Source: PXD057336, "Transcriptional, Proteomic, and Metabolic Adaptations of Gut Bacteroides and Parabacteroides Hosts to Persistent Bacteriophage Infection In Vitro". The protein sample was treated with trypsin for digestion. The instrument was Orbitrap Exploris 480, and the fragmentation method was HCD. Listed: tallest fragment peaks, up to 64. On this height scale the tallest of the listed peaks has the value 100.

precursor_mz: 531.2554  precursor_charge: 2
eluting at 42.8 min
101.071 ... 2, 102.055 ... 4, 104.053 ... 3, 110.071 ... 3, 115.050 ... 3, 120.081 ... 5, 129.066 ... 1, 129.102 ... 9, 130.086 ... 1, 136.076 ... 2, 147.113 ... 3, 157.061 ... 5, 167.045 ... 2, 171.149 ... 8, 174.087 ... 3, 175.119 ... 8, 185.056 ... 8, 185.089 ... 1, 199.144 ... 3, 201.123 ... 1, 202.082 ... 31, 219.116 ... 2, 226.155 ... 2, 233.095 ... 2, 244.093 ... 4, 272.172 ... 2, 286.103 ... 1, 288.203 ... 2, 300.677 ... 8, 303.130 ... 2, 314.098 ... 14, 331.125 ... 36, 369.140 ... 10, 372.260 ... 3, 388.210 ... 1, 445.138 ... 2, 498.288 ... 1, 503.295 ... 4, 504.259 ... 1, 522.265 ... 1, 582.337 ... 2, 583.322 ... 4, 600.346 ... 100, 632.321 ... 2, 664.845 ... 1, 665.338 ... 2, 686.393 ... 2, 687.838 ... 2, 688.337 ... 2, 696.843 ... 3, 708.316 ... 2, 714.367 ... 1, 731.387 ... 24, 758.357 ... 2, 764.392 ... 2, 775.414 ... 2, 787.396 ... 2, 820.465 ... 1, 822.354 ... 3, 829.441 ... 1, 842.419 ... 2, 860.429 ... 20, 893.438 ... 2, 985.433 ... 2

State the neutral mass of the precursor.
1060.496 Da, found by subtracting 1.00728 from the m/z and multiplying the difference by 2.

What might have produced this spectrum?
SNEMPSQLR
Conf.: very strong, 99%

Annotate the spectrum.
y1 175.119 | y2 288.203 | y4 503.295 | y5 600.346 | y5^2 300.677 | y6 731.387 | y7 860.429 | b2 202.082 | b3 331.125 | y5-H2O 582.337 | y5-NH3 583.322 | y6-NH3 714.367 | y7-H2O 842.419 | b2-NH3 185.056 | b3-NH3 314.098 | b4-NH3 445.138 | a2 174.087 | a3 303.130 | int. NE 244.093 | imm Q 101.071 | imm E 102.055 | imm M 104.053

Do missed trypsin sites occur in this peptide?
No.

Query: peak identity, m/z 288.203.
The ion at m/z 288.203 is y2, corresponding to the last 2 residues (LR), charge 1+.

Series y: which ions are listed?
y1, y2, y4, y5, y6 and y7.